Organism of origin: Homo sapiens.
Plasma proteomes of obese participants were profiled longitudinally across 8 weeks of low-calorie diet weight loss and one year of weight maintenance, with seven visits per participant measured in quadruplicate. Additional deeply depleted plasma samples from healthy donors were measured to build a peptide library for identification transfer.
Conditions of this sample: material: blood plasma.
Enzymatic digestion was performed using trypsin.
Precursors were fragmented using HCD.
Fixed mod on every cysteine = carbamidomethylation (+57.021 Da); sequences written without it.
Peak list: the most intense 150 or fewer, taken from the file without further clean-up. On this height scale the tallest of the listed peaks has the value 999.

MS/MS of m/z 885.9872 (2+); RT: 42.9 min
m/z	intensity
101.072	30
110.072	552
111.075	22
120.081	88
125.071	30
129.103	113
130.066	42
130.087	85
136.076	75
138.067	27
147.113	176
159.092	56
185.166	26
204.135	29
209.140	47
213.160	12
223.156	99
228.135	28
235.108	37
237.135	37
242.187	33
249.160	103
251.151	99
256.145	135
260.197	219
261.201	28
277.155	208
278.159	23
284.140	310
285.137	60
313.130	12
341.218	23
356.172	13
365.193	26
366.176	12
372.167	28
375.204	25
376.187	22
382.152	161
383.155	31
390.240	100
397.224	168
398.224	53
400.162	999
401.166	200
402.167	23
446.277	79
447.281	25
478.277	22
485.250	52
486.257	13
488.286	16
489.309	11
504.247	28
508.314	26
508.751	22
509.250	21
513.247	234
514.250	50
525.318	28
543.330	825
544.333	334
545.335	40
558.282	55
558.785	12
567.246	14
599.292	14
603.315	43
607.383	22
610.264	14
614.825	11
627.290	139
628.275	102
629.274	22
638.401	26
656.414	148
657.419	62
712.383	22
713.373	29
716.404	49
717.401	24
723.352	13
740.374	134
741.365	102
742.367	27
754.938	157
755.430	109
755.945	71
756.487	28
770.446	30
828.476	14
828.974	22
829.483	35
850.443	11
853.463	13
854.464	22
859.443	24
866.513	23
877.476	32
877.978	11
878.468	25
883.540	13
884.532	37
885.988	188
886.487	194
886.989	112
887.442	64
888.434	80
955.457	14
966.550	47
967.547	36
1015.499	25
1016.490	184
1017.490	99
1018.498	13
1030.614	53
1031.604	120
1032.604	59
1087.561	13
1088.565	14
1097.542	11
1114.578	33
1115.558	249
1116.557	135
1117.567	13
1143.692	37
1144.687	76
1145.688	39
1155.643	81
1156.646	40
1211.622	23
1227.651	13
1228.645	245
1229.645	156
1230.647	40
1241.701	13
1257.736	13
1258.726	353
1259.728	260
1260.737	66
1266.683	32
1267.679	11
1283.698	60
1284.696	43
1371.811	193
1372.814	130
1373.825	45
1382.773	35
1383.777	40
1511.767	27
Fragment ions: y1 147.113, y2 260.197, y3 446.277, y4 543.330, y5 656.414, y7 883.540, y8 1030.614, y9 1143.692, y10 1258.726, y11 1371.811, y12 2+ 754.938, y13 2+ 828.476, b3 400.162, b4 513.247, b5 628.275, b6 741.365, b7 888.434, b8 1016.490, b8 2+ 508.751, b9 1115.558, b9 2+ 558.282, b10 1228.645, b10 2+ 614.825, b12 1511.767, y1-H2O 129.103, y1-NH3 130.087, y2-H2O 242.187, y4-H2O 525.318, y7-NH3 866.513, y10-NH3 1241.701, b3-H2O 382.152, b5-H2O 610.264, b6-H2O 723.352, b9-H2O 1097.542, b10-NH3 1211.622, a2 235.108, a3 372.167, a4 485.250, a9 1087.561, precursor-NH3 2+ 877.476, precursor 2+ 885.988, internal-VL-CO 185.166, internal-VL 213.160, internal-HI-CO 223.156, internal-QV 228.135, internal-HI 251.151, internal-PW-CO 256.145, internal-PW 284.140, internal-FH 285.137, internal-QVL 341.218, internal-HIN[Deamidated] 366.176, internal-FQV 375.204, internal-N[Deamidated]LF 376.187, internal-LPW 397.224, internal-FHI 398.224, internal-LFQV 488.286, internal-N[Deamidated]LFQ 504.247, immonium Q 101.072, immonium H 110.072, immonium F 120.081, immonium W 159.092, immonium H isotope 111.075, y2 isotope 261.201, b3-H2O isotope 383.155, b3 isotope 401.166, b3 2nd isotope 402.167, y3 isotope 447.281, a4 isotope 486.257, b8 2+ isotope 509.250, b4 isotope 514.250, y4 isotope 544.333, y4 2nd isotope 545.335, b9 2+ isotope 558.785, b5 isotope 629.274, y5 isotope 657.419, b6 isotope 742.367, y13 2+ isotope 828.974, y13 2+ 2nd isotope 829.483, precursor-NH3 2+ isotope 877.978, precursor 2+ isotope 886.487, precursor 2+ 2nd isotope 886.989, b8 isotope 1017.490, b8 2nd isotope 1018.498, a9 isotope 1088.565, b9 isotope 1116.557, b9 2nd isotope 1117.567, b10 isotope 1229.645, b10 2nd isotope 1230.647, y10 isotope 1259.728, y10 2nd isotope 1260.737, y11 isotope 1372.814, y11 2nd isotope 1373.825
Sequence: DFHIN[Deamidated]LFQVLPWLK
Posterior probability: 0.98
Competing matches: none close
PTMs: deamidation on N5
Calculated monoisotopic mass: 1769.9505 Da
Backbone bonds with an ion: 13 of 13
Protein match: Complement factor B (CFB, P00751)
Protein positions: 740-753
Taxon: Homo sapiens
Neutral mass: 1769.960 Da
Residues the ladder does not order: none